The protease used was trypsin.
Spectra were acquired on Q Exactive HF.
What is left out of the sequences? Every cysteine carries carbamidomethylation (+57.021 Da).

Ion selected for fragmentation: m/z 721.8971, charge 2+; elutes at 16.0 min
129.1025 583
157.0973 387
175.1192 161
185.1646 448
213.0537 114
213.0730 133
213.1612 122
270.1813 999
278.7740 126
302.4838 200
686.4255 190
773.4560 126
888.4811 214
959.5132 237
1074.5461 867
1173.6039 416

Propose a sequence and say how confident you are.
#1 GVLVDADSPQSVKK (99%)

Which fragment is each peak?
686.4255 [y_6]; 773.4560 [y_7]; 888.4811 [y_8]; 959.5132 [y_9]; 1074.5461 [y_10]; 1173.6039 [y_11]; 157.0973 [b_2]; 270.1813 [b_3]; 129.1025 [a_2]; 185.1646 [internal-VL-CO]; 213.1612 [internal-VL]